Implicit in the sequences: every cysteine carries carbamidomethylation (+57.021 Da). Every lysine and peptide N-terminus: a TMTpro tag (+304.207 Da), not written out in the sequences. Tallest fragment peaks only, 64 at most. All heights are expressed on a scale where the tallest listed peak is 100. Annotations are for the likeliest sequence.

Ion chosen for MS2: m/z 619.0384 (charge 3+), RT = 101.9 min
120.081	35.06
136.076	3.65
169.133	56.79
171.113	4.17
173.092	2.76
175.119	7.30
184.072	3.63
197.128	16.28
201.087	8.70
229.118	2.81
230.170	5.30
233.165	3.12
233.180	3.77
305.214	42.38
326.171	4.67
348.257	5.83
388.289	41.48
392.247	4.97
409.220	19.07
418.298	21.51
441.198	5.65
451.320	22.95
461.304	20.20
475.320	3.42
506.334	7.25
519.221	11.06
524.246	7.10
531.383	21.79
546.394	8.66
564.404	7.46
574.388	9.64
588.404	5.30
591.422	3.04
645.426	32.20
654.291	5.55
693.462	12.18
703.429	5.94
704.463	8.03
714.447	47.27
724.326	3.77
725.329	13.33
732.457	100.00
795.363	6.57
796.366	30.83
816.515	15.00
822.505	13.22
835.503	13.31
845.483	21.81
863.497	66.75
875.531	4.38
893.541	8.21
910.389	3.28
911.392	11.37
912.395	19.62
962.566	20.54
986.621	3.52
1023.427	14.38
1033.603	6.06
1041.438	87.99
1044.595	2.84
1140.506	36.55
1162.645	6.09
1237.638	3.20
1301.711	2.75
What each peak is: no ion series assigned
Sequence: unassigned
Neutral mass: 1854.093 Da

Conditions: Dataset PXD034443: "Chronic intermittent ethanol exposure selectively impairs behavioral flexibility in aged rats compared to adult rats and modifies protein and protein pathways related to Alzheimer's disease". The biological source of the sample is Rattus norvegicus. The sample: material: hippocampus; time: aged (70 weeks old at start); tmt mix: ethanol gavage and water gavage rats; fraction: 22. enzyme=trypsin. Acquisition was done on Q Exactive HF.